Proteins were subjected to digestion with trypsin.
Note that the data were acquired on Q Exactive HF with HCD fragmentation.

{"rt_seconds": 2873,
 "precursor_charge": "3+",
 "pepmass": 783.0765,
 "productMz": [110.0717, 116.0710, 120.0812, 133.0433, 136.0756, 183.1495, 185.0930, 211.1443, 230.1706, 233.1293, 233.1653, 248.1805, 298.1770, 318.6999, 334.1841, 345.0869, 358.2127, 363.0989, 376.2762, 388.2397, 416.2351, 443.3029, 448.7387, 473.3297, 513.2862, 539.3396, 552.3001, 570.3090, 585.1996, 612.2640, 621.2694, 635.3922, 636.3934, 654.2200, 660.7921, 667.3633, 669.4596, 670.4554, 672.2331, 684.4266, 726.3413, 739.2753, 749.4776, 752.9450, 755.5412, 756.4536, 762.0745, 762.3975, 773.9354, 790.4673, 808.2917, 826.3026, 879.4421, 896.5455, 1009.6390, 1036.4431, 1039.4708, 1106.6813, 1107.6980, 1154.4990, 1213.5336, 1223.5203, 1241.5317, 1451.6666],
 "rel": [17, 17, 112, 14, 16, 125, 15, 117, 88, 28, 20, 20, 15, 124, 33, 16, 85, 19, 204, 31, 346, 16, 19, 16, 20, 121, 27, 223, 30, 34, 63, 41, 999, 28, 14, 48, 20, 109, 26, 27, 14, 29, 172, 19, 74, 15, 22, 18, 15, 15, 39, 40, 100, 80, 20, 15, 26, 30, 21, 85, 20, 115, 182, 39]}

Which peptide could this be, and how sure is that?
(+229.16)-GEPGPPDC(+57.02)DSPLFLPYK(+229.16), 99%

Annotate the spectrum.
y3	636.3934
b2	416.2351
b4	570.3090
y1	376.2762
b10	1241.5317
y4	749.4776
int(PL-CO)	183.1495
y3 2+	318.6999
y2	539.3396
int(PL)	211.1443
b10-H2O	1223.5203
F immonium	120.0812
b7	879.4421
intact tag	230.1706
int(PLF)	358.2127
b9	1154.4990
y5	896.5455
b5	667.3633
b12	1451.6666
a2	388.2397
int(PPDC(+57.02)D)	585.1996
y7	1106.6813
b4-H2O	552.3001
int(PPDC(+57.02)DS)	672.2331
b8	1039.4708
y6	1009.6390
a10	1213.5336
b3	513.2862
int(C(+57.02)DS)	363.0989
int(C(+57.02)DS-H2O)	345.0869
Y immonium	136.0756
int(SP)	185.0930
int(SPL)	298.1770
C(cam) immonium	133.0433

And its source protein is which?
Ribosome-binding protein 1 (Rrbp1, F1M853), residues 685 to 701.

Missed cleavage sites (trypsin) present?
No missed cleavages.